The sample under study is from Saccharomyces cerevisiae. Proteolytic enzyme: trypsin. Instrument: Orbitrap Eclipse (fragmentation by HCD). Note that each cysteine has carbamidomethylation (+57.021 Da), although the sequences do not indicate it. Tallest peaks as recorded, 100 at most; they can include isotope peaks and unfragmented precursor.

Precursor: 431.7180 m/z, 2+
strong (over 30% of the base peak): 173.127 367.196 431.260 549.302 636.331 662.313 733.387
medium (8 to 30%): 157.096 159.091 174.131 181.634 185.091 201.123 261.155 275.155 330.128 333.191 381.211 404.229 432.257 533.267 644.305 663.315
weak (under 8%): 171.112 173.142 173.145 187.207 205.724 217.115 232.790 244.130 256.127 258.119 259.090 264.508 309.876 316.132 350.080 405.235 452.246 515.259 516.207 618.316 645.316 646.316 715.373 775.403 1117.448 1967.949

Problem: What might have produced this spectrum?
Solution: SLEEAWK - 0.99

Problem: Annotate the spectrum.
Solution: 333.191 = y(2), 404.229 = y(3), 533.267 = y(4), 662.313 = y(5), 775.403 = y(6), 201.123 = b(2), 515.259 = y(4)-H2O, 644.305 = y(5)-H2O, 173.127 = a(2), 330.128 = internal EEA, 516.207 = internal EEAW, 159.091 = immonium W, 174.131 = a(2) M+1, 405.235 = y(3) M+1, 663.315 = y(5) M+1

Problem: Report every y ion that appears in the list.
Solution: y2, y3, y4, y5 and y6.

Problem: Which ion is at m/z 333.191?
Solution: At m/z 333.191 the ion is y(2), which denotes the last 2 residues (WK), charge 1+.